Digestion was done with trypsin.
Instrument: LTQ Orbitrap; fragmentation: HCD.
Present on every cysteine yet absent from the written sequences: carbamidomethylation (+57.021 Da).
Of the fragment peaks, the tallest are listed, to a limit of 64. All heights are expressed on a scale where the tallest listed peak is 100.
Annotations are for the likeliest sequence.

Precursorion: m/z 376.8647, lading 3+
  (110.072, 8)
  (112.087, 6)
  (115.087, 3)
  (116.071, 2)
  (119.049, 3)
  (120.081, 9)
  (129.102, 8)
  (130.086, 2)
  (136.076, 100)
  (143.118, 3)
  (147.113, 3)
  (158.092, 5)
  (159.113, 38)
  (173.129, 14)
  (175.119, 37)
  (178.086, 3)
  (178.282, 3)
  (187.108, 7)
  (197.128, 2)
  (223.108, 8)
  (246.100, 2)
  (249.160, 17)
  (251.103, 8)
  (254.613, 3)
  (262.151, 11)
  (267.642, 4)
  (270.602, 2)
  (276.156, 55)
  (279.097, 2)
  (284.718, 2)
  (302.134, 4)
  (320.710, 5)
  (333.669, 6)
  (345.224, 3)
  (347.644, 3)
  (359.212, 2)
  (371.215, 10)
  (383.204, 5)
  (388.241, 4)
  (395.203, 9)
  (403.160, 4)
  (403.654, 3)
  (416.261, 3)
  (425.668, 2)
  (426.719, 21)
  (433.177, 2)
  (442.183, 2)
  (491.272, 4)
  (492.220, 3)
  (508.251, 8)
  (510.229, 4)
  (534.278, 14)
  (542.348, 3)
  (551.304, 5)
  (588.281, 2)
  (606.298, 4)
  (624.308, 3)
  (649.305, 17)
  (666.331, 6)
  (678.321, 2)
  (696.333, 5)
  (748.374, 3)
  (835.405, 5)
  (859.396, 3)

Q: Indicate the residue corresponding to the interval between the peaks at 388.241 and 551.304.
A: That is a gap of 163.063, so it matches tyrosine (Y) (residue mass 163.063).

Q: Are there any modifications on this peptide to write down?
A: Nope.

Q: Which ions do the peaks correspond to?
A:
ion	m/z
immonium Y	136.08
y4++	276.16
internal-SV-CO	159.11
y1	175.12
y7++	426.72
y5-NH3	649.31
a2	249.16
y4-NH3	534.28
y3-NH3	371.22
internal-YS-CO	223.11
internal-YS	251.10
y8++	508.25
internal-SV	187.11
y5	666.33
immonium R-NH3	112.09
y5++	333.67
y4	551.30
y1-NH3	158.09
y7-NH3	835.41
y6++	383.20
internal-SVD	302.13
y3	388.24
y4-NH3++	267.64
y6-NH3	748.37
internal-DYGR	492.22
internal-DY	279.10

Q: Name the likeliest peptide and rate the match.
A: LYSVDYGRR
Conf.: 0.99